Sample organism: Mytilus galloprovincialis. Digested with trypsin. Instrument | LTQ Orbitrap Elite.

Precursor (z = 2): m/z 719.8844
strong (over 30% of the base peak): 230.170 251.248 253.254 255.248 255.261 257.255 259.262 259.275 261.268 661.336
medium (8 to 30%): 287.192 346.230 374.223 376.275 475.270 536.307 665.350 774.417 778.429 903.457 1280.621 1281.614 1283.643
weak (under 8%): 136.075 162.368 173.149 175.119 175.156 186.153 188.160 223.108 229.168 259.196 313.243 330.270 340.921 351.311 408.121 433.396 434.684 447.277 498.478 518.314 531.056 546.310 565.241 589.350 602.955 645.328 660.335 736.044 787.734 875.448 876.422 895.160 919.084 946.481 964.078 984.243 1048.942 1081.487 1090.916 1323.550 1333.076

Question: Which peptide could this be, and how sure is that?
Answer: {"[+229.1629]-GSTADIEC[+57.0215]K[+229.1629]": "very high, 99%"}

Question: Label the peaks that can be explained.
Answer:
cleaved tag: 230.170
b5: 661.336
y2: 536.307
y1: 376.275
y3: 665.350
b6: 774.417
b2: 374.223
b3: 475.270
a2: 346.230
b7: 903.457
y4: 778.429
b1: 287.192
b4: 546.310
a3: 447.277
a4: 518.314
y6-H2O: 946.481
a1: 259.196
y5-NH3: 876.422
y5-H2O: 875.448

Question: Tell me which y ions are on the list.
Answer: y1, y2, y3 and y4.

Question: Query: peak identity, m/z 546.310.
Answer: m/z: 546.310 | Ion: b4 | Description: the first 4 residues (GSTA), charge 1+